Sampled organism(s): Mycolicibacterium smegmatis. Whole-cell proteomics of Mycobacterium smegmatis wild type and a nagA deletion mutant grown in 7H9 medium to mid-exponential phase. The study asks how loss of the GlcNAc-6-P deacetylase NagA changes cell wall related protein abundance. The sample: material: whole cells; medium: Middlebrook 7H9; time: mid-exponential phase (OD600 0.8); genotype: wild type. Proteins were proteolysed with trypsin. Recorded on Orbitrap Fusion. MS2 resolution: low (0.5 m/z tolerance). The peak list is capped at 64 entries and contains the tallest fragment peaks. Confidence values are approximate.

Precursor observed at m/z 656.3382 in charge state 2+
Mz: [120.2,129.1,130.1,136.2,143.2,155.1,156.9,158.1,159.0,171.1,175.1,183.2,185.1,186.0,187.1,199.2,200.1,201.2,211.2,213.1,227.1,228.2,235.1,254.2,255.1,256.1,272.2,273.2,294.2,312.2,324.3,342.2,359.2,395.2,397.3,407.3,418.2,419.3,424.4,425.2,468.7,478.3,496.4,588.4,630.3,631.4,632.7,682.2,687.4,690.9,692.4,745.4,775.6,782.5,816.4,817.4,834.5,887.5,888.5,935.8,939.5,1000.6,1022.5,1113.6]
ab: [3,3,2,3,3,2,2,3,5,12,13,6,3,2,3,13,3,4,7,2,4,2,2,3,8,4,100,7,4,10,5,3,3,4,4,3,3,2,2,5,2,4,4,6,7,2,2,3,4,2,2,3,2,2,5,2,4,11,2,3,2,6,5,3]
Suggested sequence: TPLLAADWGDPR
P(correct): 0.99
Molecular formula: C59H90N16O18
Calculated mass: 1310.6619 Da
Backbone bonds with an ion: 8 of 11
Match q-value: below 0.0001
Neutral mass: 1310.662 Da
Fragment assignments:
- a2, 171.1
- y1, 175.1
- b2, 199.2
- y2-H2O, 254.2
- y2, 272.2
- b3-H2O, 294.2
- b3, 312.2
- a4, 397.3
- b4-H2O, 407.3
- b4, 425.2
- b5-H2O, 478.3
- b5, 496.4
- y5, 630.3
- y5+i, 631.4
- y6, 745.4
- y7, 816.4
- y7+i, 817.4
- y8, 887.5
- y8+i, 888.5
- y9, 1000.6
- b10-H2O, 1022.5
- y10, 1113.6